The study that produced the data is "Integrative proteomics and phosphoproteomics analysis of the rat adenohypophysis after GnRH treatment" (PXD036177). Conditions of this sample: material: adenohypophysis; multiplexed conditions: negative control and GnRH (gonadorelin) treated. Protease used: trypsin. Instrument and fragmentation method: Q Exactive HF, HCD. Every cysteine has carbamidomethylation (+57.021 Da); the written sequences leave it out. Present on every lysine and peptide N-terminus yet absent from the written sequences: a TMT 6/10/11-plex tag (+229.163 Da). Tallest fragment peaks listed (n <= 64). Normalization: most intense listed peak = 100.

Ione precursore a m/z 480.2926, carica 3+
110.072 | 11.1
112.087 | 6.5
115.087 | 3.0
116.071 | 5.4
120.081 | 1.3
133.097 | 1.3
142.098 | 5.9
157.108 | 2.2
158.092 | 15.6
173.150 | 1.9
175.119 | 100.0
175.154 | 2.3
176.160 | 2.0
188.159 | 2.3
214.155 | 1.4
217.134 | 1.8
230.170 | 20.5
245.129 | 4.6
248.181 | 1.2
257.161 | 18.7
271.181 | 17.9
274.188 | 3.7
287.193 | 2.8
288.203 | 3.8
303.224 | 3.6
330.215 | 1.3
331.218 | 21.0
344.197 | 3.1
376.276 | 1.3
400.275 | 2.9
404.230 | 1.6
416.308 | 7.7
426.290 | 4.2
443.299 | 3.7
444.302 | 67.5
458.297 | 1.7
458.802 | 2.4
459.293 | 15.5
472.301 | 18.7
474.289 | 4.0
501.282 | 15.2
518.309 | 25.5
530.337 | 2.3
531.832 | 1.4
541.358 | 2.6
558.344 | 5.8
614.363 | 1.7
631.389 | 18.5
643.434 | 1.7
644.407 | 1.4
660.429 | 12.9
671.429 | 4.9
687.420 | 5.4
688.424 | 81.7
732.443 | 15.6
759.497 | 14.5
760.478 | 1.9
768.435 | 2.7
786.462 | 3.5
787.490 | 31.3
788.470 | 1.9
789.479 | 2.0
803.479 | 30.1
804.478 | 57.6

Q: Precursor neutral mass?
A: Subtract 1.00728 from the m/z and multiply the result by 3: 1437.856 Da.

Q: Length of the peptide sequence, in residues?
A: A total of 10 residues.

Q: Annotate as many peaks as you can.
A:
110.07 → H immonium
112.09 → R-NH3 immonium
157.11 → y1-H2O
158.09 → y1-NH3
175.12 → y1
230.17 → cleaved tag
288.20 → y2
416.31 → a2
426.29 → b2-H2O
444.30 → b2
474.29 → prec-H2O^3+
558.34 → b3
643.43 → a4
671.43 → b4
768.44 → y6

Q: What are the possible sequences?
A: LTNLHTLELR
Estimated confidence: high, 98%